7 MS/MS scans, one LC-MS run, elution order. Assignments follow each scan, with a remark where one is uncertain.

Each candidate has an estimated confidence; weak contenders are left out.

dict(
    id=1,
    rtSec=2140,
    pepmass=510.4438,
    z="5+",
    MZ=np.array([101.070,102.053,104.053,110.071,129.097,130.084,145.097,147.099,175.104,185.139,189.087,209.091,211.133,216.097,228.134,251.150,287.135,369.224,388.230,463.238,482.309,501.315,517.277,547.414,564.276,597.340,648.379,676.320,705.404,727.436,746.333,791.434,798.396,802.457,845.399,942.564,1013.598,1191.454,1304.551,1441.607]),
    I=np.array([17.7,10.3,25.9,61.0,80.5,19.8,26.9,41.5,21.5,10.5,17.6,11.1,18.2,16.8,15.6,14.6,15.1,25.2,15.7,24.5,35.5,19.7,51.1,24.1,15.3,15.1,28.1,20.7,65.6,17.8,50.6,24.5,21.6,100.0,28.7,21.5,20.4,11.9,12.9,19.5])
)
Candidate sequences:
1. SSNKPLMVIHHLEDC[Methylthio]PHSQAMK (low, 60%)
Neutral mass: 2547.183 Da
Explained peaks:
110.071	immonium H
104.053	immonium M
798.396	y7
130.084	y1-17
1441.607	y12
101.070	immonium Q
564.276	y5
1304.551	y11
1191.454	y10
Probable co-eluting peptide: TAVC[Methylthio]DIPPR (2+, m/z 509.25): y3 369.224, y4 482.309, y5 597.340, y6 746.333, y7 845.399

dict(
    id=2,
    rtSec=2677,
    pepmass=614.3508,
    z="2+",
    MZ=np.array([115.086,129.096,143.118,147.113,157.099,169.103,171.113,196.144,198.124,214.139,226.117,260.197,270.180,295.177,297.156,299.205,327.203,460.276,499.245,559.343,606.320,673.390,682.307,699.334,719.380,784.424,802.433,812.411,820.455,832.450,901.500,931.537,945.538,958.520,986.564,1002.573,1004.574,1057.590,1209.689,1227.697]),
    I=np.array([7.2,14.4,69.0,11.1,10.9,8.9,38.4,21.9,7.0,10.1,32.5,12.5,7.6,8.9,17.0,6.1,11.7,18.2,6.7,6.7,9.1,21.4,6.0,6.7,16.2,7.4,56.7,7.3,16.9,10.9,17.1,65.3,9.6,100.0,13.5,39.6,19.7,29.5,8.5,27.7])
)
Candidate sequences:
1. GIVGVENVAEIK (very high, 99%)
Protein match: Alpha-1,4 glucan phosphorylase (PYGL, A0AAD8CXU4) | Neutral mass: 1226.687 Da
Explained peaks:
958.520	y9
143.118	a2
802.433	y7
171.113	b2
1057.590	y10
1227.697	prec
673.390	y6
460.276	y4
901.500	y8
260.197	y2
327.203	b4
147.113	y1
157.099	int(VG)
270.180	b3
784.424	y7-18
559.343	y5

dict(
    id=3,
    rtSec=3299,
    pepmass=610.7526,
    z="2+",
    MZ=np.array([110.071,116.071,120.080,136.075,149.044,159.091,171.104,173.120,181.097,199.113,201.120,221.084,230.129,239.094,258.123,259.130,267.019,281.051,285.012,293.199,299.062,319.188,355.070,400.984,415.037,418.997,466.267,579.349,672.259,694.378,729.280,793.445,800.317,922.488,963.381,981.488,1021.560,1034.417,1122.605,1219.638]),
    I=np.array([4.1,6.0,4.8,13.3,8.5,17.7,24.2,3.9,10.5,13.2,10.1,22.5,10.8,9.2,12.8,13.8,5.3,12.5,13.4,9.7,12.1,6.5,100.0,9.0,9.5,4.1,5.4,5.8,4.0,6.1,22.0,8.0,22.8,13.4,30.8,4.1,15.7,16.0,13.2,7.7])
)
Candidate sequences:
1. WAYAGSGFC[Methylthio]GR (very high, 99%)
Protein match: IgGFc-binding protein-like isoform X1 (FCGBP, A0AAD8FTB8) | Neutral mass: 1219.491 Da
Explained peaks:
963.381	y9
800.317	y8
729.280	y7
159.091	immonium W
1034.417	y10
136.075	immonium Y
258.123	b2
230.129	a2
120.080	immonium F
672.259	y6

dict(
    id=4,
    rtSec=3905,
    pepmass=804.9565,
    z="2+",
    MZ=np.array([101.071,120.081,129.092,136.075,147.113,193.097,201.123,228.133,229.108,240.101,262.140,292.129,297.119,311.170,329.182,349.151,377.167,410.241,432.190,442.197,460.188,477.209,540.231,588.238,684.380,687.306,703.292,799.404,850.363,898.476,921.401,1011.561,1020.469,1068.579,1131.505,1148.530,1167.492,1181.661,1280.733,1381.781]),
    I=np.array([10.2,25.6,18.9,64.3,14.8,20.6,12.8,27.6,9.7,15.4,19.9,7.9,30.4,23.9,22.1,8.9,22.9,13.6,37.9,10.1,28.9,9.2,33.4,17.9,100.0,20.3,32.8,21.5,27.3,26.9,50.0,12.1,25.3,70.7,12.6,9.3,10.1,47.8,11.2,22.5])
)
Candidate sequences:
1. VQTVLGLVDPNQLGR (very high, 99%)
Neutral mass: 1607.898 Da
Explained peaks:
684.380	y6
1068.579	y10
1181.661	y11
228.133	b2
898.476	y8
311.170	b3-18
1381.781	y13
329.182	b3
799.404	y7
410.241	b4-18
1011.561	y9
1280.733	y12
101.071	immonium Q

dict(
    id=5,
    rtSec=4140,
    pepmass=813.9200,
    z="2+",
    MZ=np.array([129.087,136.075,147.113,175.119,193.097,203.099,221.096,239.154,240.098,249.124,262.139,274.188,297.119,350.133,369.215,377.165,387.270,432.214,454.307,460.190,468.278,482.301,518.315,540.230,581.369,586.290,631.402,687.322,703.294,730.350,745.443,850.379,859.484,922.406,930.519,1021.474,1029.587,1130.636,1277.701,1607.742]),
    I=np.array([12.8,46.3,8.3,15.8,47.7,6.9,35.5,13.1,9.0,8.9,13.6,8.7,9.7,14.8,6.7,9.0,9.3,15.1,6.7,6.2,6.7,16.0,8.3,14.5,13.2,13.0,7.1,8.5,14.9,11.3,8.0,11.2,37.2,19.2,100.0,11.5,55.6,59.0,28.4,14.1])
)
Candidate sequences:
1. GYEFTVANNLMIVR (very high, 99%)
Neutral mass: 1625.825 Da
Explained peaks:
930.519	y8
1130.636	y10
1029.587	y9
193.097	a2
136.075	immonium Y
859.484	y7
221.096	b2
1277.701	y11
175.119	y1
350.133	b3
387.270	y3
249.124	int(FT)
274.188	y2
518.315	y4
745.443	y6
631.402	y5

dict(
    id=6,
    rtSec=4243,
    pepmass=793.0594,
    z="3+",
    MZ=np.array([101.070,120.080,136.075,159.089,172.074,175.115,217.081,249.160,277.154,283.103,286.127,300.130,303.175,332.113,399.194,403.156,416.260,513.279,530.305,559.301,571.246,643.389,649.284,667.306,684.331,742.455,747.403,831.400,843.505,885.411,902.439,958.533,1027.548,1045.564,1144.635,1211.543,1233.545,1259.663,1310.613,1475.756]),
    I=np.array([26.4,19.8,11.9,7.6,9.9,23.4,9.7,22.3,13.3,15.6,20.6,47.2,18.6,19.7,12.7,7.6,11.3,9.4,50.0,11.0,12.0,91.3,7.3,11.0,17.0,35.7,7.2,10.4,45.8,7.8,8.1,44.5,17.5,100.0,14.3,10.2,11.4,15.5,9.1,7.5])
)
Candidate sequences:
1. NGQVGDIFASEDVSDTVLNIQR (very high, 99%)
Neutral mass: 2376.156 Da
Explained peaks:
1045.564	y9
643.389	y5
530.305	y4
300.130	b3
843.505	y7
958.533	y8
742.455	y6
101.070	immonium Q
120.080	immonium F
303.175	y2
1027.548	y9-18
684.331	b7
283.103	b3-17
1259.663	y11
1144.635	y10
399.194	b4
571.246	b6
1233.545	b12
416.260	y3
667.306	b7-17
831.400	b8
172.074	b2
217.081	int(SE)
513.279	y4-17
902.439	b9
885.411	b9-17

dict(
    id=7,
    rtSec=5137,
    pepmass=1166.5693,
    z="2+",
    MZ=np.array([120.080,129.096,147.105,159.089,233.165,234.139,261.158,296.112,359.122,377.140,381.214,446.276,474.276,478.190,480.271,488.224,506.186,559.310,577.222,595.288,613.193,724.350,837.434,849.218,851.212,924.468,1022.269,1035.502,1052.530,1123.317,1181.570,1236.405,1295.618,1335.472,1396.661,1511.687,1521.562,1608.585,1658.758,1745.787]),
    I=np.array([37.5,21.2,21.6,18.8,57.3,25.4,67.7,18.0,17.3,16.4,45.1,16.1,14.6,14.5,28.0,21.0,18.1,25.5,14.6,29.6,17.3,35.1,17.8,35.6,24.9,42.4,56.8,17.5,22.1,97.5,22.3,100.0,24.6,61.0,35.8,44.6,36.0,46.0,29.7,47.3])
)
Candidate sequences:
1. LFVGGLSFDTNEQSLEDVFSK (very high, 99%)
Neutral mass: 2331.124 Da
Explained peaks:
261.158	b2
233.165	a2
1745.787	y15
381.214	y3
1511.687	y13
924.468	y8
120.080	immonium F
1396.661	y12
724.350	y6
1658.758	y14
1295.618	y11
1181.570	y10
1052.530	y9
837.434	y7
1035.502	y9-17
446.276	a5
474.276	b5
478.190	int(FDTN)

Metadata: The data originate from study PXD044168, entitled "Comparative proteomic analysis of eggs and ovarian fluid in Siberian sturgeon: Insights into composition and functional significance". The origin of the sample is Acipenser baerii. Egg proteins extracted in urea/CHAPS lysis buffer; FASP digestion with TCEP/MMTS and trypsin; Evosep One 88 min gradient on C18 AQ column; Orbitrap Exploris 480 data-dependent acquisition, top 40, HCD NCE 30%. For digestion, trypsin was used. Spectra were acquired on Orbitrap Exploris 480.